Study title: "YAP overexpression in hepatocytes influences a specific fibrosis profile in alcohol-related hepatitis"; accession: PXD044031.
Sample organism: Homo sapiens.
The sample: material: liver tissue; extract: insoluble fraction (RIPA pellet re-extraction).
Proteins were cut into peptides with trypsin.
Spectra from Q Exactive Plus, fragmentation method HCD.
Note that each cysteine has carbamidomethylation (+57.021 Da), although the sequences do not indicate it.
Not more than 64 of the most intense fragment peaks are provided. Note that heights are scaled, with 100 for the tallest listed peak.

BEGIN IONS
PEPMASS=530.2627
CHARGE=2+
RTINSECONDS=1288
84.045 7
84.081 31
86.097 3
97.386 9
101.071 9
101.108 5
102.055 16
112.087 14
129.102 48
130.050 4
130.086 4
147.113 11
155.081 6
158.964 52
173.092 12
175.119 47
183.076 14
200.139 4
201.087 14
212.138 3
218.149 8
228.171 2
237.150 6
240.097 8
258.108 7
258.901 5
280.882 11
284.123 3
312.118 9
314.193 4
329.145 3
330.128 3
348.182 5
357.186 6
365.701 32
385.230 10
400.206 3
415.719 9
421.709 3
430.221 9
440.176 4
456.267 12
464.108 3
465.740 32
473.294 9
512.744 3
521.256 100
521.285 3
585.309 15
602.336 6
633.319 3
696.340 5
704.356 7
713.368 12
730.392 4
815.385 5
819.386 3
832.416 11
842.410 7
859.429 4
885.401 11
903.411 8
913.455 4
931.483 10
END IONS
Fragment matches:
84.045  imm. E-18
101.071  imm. Q
102.055  a1
112.087  imm. R-17
173.092  a2
175.119  y1
183.076  b2-18
201.087  b2
237.150  y4(2+)
240.097  internal EQ-18
258.108  internal EQ
312.118  b3-18
314.193  y2-17
329.145  internal AEQ
330.128  b3
357.186  y6-17(2+)
365.701  y6(2+)
385.230  y3-17
421.709  y7-17(2+)
430.221  y7(2+)
440.176  b4-18
456.267  y4-17
465.740  y8(2+)
473.294  y4
521.256  p-18(2+)
585.309  y5-17
602.336  y5
713.368  y6-17
730.392  y6
842.410  y7-17
859.429  y7
885.401  b8
913.455  y8-17
Leading candidate: EAEQEAARR (prob. 0.99)
Modifications: none
Calculated monoisotopic mass: 1058.5105 Da
Precursor error: +0.3 ppm
Matched intensity: 61%
Protein match: Plectin (PLEC, Q15149)
Taxon: Homo sapiens